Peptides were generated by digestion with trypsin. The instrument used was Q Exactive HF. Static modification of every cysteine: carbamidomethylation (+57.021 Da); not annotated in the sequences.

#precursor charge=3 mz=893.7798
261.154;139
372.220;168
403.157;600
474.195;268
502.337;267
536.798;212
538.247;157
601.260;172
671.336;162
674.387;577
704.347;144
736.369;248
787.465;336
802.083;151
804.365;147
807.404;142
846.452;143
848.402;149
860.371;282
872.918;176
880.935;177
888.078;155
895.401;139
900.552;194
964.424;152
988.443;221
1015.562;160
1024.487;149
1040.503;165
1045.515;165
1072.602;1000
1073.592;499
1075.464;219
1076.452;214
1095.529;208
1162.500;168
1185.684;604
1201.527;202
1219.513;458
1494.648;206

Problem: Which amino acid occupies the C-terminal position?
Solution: K = lysine.

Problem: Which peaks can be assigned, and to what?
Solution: 261.154 is y2 +NK | 502.337 is y4 +KL | 674.387 is y6 +GD | 787.465 is y7 +I | 900.552 is y8 +L | 1015.562 is y9 +D | 1072.602 is y10 +G | 536.798 is y10²⁺ | 1185.684 is y11 +L | 846.452 is y16²⁺ | 403.157 is b3 +(pyro)-QYQ | 474.195 is b4 +A | 860.371 is b7 +KEE | 988.443 is b8 +Q | 1075.464 is b9 +S | 538.247 is b9²⁺ | 1162.500 is b10 +S | 1219.513 is b11 +G | 1494.648 is b13 +FQ | 804.365 is b14²⁺ +L | 1201.527 is b11-H2O | 601.260 is b11-H2O²⁺

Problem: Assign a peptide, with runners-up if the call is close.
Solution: (pyro)-QYQAKEEQSSGFQLGDLIGDKLNK - 0.99

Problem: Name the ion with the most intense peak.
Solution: At m/z 1072.602: y10, corresponding to the last 10 residues (GDLIGDKLNK), charge 1+.

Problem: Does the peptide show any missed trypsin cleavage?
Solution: No cut occurred after K5 and K21, so the count is 2.

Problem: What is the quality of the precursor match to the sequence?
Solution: Compared with the calculated m/z (893.7802), the error amounts to -0.4 ppm.

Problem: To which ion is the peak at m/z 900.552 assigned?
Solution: The peak at m/z 900.552 comes from y8, that is, the last 8 residues (LIGDKLNK), charge 1+.